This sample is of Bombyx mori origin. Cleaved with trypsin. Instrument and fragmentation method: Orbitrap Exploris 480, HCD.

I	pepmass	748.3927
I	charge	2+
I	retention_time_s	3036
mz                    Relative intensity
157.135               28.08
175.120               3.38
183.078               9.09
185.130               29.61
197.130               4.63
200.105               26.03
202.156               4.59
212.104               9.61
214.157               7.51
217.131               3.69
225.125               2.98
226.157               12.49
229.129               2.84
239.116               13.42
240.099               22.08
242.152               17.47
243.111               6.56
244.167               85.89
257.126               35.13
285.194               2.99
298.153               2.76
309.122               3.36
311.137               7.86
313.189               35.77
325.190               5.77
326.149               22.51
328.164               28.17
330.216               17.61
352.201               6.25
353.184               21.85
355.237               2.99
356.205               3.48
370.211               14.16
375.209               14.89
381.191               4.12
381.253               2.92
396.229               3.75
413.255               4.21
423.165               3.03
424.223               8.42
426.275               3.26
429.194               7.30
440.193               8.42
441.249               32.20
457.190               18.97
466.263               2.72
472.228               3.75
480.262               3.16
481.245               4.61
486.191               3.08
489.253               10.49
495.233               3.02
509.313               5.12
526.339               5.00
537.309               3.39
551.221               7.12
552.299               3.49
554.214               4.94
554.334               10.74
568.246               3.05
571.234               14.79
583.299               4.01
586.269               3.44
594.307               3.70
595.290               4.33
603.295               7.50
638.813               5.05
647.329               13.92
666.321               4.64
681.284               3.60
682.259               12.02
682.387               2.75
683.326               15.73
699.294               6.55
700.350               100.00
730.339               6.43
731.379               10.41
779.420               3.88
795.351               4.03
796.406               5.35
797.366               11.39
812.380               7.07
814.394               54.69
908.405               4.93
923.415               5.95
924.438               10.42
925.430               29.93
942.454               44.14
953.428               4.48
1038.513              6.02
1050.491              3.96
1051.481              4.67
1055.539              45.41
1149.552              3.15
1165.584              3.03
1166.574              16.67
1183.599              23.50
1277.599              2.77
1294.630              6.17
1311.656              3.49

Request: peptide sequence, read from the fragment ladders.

Neutral precursor mass: 1494.771 Da, from m/z 748.3927 at charge 2+.

From the C-terminus, the y series, with water plus one proton (19.018) as its origin:
y2 244.167: +225.149 = possibly K + P
y3 375.209: +131.042 = M
y4 489.253: +114.044 = N
y5 603.295: +114.042 = N
y6 700.350: +97.055 = P
y7 814.394: +114.044 = N
y8 942.454: +128.060 = Q
y9 1055.539: +113.085 = L/I
y10 1183.599: +128.060 = Q
y11 1311.656: +128.057 = Q
Remaining mass between the last y ion and MH+: 184.12 = possibly A + L/I

b ladder, starting at 1.007 for a proton, read from the N-terminus:
b2 185.130: +184.123 = possibly A + L/I
b3 313.189: +128.059 = Q
b4 441.249: +128.060 = Q
b5 554.334: +113.085 = L/I
b6 682.387: +128.053 = Q

Sequence with mass gaps: [184.123]QQLQNPNNM[225.149]. L stands for leucine or isoleucine, which have the same mass.

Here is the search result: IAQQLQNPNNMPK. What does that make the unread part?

Gap 184.123 -> IA (184.121)
Gap 225.149 -> PK (225.148)
Whole peptide: calculated 1494.761 Da, measured 1494.771.

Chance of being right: 99%
Peak annotations: 244.167: y2+, 375.209: y3+, 489.253: y4+, 603.295: y5+, 700.350: y6+, 814.394: y7+, 942.454: y8+, 1055.539: y9+, 1183.599: y10+, 1311.656: y11+, 185.130: b2+, 313.189: b3+, 441.249: b4+, 554.334: b5+, 682.387: b6+, 226.157: y2-H2O+, 472.228: y4-NH3+, 586.269: y5-NH3+, 683.326: y6-NH3+, 797.366: y7-NH3+, 925.430: y8-NH3+, 1038.513: y9-NH3+, 1166.574: y10-NH3+, 1294.630: y11-NH3+, 424.223: b4-NH3+, 537.309: b5-NH3+, 157.135: a2+, 285.194: a3+, 413.255: a4+, 526.339: a5+, 200.105: internal AQ, 212.104: internal NP, 214.157: internal QL-CO, 229.129: internal QQ-CO, 242.152: internal QL, 243.111: internal QN, 257.126: internal QQ, 326.149: internal NPN, 328.164: internal AQQ, 370.211: internal QQL, 440.193: internal NPNN, 457.190: internal PNNM